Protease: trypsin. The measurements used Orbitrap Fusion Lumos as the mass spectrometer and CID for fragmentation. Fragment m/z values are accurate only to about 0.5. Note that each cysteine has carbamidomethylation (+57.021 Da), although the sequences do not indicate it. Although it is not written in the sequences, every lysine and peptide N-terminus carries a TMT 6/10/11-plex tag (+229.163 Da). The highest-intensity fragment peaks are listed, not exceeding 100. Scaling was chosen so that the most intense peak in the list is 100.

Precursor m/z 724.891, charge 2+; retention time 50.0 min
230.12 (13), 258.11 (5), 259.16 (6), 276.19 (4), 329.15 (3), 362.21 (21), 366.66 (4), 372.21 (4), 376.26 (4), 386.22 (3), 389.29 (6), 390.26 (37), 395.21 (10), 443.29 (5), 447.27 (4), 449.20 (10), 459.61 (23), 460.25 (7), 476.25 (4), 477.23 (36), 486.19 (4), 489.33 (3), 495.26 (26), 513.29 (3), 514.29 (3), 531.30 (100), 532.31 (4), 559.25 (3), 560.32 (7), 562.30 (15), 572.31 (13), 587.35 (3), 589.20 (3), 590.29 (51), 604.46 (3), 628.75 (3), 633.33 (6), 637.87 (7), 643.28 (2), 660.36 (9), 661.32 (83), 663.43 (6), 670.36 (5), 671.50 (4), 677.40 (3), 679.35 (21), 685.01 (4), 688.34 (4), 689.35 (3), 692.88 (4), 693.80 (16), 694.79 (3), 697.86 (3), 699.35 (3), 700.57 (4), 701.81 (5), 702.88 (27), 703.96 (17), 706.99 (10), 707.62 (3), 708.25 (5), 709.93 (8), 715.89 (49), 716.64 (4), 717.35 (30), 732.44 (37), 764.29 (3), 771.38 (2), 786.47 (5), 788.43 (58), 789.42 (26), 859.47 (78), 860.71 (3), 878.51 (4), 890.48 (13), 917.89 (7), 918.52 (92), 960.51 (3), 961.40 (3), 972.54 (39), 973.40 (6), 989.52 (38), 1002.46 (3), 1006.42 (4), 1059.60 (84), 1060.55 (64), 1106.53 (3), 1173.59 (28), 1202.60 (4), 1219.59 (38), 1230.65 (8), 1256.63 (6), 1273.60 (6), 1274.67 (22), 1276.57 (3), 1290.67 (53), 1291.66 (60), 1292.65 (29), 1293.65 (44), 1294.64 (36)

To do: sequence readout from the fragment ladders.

Precursor: m/z 724.891; charge: 2+; neutral mass: 1447.767 Da.

y ions in order from the C-terminus, measured from water plus a proton (19.018):
y2 276.19: +257.17 = a gap that fits A + W, or C(+57.02) + P, or E + Q, or R + T (order open)
y3 389.29: +113.10 = L/I
y4 460.25: +70.96 = A
y5 531.30: +71.05 = A
y6 660.36: +129.06 = E
y7 717.35: +56.99 = G
y8 788.43: +71.08 = A
y9 859.47: +71.04 = A
y10 972.54: +113.07 = L/I
y11 1059.60: +87.06 = S
From: last y ion; to: whole peptide (MH+); difference: 389.17 = C(+57.02) with the terminal +229.16

b series | from N-terminus | start H+ (1.007):
b1 390.26: +389.25 = C(+57.02) with the terminal +229.16
b2 477.23: +86.97 = S
b3 590.29: +113.06 = L/I
b4 661.32: +71.03 = A
b5 732.44: +71.12 = A
b(n) 918.52: +186.08 = a gap that fits W, or A + D, or E + G, or S + V (order open)
b(n) 989.52: +71.00 = A
b(n) 1173.59: +184.07 = a gap that fits A + L/I, or P + S (order open)
b(n) 1274.67: +101.08 = T
Last b ion to MH+ minus water: 156.09 = R

CSLAAGEAALTR matches; calculated mass 1447.766 Da. Caveat: nothing in these steps tells L from I.

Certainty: very high
Interpreted peaks:
ion	m/z
y5	531.30
b7	918.52
y11	1059.60
b4	661.32
y9	859.47
y8	788.43
b3	590.29
prec-H2O++	715.89
y10	972.54
b8	989.52
b5	732.44
b1	390.26
b2	477.23
y7	717.35
b10	1173.59
b11	1274.67
a1	362.21
a3	562.30
a7	890.48
b3-H2O	572.31
a2	449.20
y8++	395.21
y6	660.36
y4	460.25
y3	389.29
y10 isotope	973.40
b11-H2O	1256.63
y2-NH3	259.16
a4	633.33
y4-NH3	443.29
y3-NH3	372.21
y2	276.19
y5 isotope	532.31
y5-NH3	514.29
y5-H2O	513.29
y7-H2O	699.35